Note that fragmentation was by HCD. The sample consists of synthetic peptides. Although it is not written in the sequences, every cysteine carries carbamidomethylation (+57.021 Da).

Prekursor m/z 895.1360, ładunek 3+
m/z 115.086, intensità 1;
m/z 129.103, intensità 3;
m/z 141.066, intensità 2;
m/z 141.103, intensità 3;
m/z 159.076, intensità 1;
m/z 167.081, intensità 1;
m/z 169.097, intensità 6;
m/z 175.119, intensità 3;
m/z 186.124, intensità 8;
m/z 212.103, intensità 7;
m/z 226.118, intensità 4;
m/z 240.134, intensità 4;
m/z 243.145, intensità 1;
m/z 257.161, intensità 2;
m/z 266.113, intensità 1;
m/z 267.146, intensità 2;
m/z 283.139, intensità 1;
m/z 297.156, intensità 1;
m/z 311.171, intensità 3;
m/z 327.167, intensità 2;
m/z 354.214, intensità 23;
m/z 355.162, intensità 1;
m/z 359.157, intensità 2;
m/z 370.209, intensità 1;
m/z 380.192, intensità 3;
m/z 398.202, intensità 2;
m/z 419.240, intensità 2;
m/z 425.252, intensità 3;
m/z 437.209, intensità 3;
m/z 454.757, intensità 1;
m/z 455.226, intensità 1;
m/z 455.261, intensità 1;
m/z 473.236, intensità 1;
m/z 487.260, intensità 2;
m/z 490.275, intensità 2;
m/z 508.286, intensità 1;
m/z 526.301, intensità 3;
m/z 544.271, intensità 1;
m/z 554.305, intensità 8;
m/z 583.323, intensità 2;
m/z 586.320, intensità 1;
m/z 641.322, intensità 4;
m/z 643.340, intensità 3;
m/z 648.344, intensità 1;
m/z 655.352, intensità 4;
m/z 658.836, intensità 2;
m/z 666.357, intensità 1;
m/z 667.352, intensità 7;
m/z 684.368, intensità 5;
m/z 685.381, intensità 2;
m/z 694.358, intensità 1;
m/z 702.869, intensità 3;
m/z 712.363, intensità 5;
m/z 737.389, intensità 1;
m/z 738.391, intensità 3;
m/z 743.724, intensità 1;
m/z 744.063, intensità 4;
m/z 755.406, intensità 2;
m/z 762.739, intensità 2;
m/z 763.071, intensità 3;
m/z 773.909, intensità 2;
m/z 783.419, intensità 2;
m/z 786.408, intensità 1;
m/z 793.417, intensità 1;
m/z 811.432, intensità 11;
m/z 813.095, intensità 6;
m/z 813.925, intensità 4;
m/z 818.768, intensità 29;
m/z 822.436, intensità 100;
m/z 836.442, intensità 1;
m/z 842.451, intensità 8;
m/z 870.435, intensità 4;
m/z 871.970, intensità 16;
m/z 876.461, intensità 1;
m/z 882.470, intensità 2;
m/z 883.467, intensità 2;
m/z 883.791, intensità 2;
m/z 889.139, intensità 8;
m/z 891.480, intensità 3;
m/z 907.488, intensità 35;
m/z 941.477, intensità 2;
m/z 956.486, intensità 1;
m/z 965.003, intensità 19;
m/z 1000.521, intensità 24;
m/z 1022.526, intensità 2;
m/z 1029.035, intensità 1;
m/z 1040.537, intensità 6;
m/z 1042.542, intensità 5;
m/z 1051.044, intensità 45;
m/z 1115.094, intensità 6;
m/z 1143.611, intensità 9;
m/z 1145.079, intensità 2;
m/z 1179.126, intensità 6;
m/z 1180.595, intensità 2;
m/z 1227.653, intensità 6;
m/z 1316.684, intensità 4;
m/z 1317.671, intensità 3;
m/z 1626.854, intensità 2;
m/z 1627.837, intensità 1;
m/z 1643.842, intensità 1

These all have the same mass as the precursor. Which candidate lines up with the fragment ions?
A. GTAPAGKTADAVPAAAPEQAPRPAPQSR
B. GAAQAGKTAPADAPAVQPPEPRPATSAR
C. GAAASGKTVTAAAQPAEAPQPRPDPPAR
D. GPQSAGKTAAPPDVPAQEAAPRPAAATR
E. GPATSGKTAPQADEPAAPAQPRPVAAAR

Option A, GTAPAGKTADAVPAAAPEQAPRPAPQSR. b and y ions matched to peaks: 30 for A, 1 for B, 3 for C, 4 for D and 4 for E.

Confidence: firm, 99%
Fragment annotation: 141.066 = b2-H2O, 141.103 = internal-AP-CO, 159.076 = b2, 169.097 = internal-AP, 175.119 = y1, 186.124 = internal-GK, 212.103 = b3-H2O, 226.118 = internal-PQ, 240.134 = internal-APA, 257.161 = internal-AGK, 297.156 = internal-QAP, 311.171 = internal-PAAA, 327.167 = b4, 354.214 = internal-PAGK, 355.162 = internal-PEQ, 359.157 = internal-TADA, 370.209 = a5, 380.192 = b5-H2O, 398.202 = b5, 454.757 = y8^2+, 455.226 = b6, 455.261 = internal-PAGKT, 487.260 = y4, 490.275 = y9^2+, 526.301 = internal-PAGKTA, 554.305 = y10^2+, 583.323 = b7, 655.352 = y6, 658.836 = y12-NH3^2+, 666.357 = b8-H2O, 667.352 = y12^2+, 684.368 = b8, 694.358 = y13-NH3^2+, 702.869 = y13^2+, 737.389 = b9-H2O, 738.391 = y14^2+, 755.406 = b9, 773.909 = y15^2+, 813.925 = y16-NH3^2+, 818.768 = y25^3+, 822.436 = y16^2+, 842.451 = y26^3+, 870.435 = b10, 871.970 = y17^2+, 889.139 = p-H2O^3+, 891.480 = y8-NH3, 907.488 = y18^2+, 941.477 = b11, 956.486 = y19-NH3^2+, 965.003 = y19^2+, 1000.521 = y20^2+, 1022.526 = b12-H2O, 1040.537 = b12, 1051.044 = y21^2+, 1115.094 = y22^2+, 1143.611 = y23^2+, 1179.126 = y24^2+, 1227.653 = y25^2+, 1316.684 = y12-NH3